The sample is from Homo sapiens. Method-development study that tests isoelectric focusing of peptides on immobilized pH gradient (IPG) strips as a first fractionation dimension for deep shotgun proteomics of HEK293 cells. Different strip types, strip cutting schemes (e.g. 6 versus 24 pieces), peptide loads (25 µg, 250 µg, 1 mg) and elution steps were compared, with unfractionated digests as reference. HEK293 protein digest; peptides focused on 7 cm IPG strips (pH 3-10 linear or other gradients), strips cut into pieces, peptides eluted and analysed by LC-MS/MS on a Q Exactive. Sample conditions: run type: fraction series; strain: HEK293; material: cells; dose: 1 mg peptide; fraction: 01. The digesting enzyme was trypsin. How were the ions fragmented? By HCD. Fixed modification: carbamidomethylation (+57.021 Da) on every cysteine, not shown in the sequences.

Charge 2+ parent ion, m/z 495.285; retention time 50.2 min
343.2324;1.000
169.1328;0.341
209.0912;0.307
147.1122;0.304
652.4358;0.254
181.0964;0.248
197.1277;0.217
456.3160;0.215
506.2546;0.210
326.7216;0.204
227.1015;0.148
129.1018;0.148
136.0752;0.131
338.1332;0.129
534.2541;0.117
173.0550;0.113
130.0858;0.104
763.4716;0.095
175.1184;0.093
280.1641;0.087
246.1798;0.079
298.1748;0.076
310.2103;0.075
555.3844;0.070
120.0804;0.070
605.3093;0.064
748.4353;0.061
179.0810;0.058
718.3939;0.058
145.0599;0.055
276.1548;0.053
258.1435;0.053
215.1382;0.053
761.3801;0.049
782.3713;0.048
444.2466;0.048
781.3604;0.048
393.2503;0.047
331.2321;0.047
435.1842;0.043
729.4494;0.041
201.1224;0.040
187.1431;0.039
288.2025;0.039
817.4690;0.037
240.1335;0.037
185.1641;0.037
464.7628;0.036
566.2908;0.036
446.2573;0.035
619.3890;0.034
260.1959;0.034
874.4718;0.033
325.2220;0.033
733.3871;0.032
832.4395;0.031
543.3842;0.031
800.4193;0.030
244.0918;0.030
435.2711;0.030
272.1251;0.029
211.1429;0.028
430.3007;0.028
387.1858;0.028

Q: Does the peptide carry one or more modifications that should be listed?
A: Yes, this peptide has cyclisation to pyroglutamate on the N-terminus.

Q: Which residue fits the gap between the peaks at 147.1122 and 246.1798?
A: It works out to 99.0676, which fits valine (V) (residue mass 99.0684).

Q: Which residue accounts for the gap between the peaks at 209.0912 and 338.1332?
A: The observed gap, 129.0420, agrees with the residue mass of glutamate (E), 129.0426.

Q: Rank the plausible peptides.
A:
1. [Gln->pyro-Glu]-QPEPVIPVK, 0.99

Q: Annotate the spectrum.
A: {"343.2324": "y3", "169.1328": "internal PV-CO", "209.0912": "b2", "147.1122": "y1", "652.4358": "y6", "181.0964": "a2", "197.1277": "internal PV", "456.3160": "y4", "326.7216": "y6 2+", "227.1015": "internal PE", "129.1018": "y1-H2O", "338.1332": "b3", "534.2541": "b5", "130.0858": "y1-NH3", "763.4716": "y7-H2O", "246.1798": "y2", "310.2103": "internal PVI", "555.3844": "y5", "435.1842": "b4", "325.2220": "y3-H2O", "211.1429": "internal IP"}